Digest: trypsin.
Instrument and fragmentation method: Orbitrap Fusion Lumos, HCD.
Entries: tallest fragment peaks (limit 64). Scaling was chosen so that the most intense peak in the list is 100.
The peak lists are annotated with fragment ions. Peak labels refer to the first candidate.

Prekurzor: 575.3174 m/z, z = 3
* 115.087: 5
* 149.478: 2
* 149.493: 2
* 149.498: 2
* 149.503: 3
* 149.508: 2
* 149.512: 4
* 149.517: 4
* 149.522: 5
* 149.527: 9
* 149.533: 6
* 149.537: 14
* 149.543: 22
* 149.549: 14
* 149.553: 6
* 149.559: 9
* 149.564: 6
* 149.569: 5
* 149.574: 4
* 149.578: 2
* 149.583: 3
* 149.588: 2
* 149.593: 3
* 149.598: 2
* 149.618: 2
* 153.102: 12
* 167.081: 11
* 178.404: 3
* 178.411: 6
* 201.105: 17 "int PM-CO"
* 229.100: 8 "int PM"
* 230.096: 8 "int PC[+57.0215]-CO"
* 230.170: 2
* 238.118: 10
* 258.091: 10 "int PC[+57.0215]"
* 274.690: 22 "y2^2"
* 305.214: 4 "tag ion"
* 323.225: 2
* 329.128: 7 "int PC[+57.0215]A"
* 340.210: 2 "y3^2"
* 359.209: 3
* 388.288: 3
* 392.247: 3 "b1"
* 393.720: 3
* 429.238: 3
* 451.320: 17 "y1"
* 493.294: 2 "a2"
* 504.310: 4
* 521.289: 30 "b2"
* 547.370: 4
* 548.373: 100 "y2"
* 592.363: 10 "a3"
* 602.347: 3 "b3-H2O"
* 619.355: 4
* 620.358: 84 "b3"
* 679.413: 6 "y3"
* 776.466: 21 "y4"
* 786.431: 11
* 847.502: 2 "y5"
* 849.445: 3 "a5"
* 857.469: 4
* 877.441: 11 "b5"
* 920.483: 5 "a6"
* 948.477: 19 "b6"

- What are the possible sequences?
  [+304.2071]-SEVPC[+57.0215]APMPK[+304.2071]
Est. probability: 99%

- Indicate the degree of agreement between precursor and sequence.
  Compared with the calculated m/z (575.3171), the error amounts to +0.6 ppm.

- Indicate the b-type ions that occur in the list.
  b1, b2, b3, b5 and b6.

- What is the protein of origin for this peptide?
  Ribonucleases P/MRP protein subunit POP1 (POP1, Q99575), residues 741 to 750.

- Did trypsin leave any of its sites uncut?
  It has none.